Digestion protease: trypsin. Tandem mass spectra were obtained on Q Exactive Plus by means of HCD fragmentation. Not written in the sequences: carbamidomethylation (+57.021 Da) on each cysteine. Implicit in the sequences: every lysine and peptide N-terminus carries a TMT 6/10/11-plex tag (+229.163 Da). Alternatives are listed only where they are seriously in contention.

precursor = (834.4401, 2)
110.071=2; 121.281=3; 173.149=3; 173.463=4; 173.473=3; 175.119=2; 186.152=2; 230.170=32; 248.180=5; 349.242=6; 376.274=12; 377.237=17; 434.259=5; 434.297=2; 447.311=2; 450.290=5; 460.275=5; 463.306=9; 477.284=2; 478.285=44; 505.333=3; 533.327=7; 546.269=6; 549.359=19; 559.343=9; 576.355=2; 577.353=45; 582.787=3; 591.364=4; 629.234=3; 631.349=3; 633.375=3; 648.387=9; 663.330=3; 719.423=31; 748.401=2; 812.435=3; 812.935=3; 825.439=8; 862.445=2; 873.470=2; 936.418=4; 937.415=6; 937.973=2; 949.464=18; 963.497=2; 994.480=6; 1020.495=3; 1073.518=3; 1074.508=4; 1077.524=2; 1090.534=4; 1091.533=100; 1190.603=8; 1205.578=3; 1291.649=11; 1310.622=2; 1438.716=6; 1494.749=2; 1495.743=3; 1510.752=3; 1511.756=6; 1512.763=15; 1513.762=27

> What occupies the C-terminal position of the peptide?
K, that is, lysine.

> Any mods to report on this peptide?
No modifications to list.

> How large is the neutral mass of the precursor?
1666.866 Da, which is the difference m/z − 1.00728 multiplied by 2.

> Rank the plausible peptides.
FTVPCDAGQSK
Certainty: 0.99

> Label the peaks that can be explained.
y8 = 1091.533, b3 = 577.353, b2 = 478.285, tag ion = 230.170, y5 = 719.423, a3 = 549.359, b6 = 949.464, b1 = 377.237, y1 = 376.274, y10 = 1291.649, y4 = 648.387, y2 = 463.306, b3-H2O = 559.343, y9 = 1190.603, precursor-H2O^2+ = 825.439, y7 = 994.480, y8^2+ = 546.269, a1 = 349.242, b2-H2O = 460.275, a2 = 450.290, y8-NH3 = 1074.508, y3 = 591.364, b9 = 1205.578, y8-H2O = 1073.518, b7 = 1020.495, int(PCDAGQ) = 629.234, b8 = 1077.524

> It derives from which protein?
Peptidase A1 domain-containing protein (CTHT_0050260, G0SBH2, Chaetomium thermophilum), residues 320 to 330.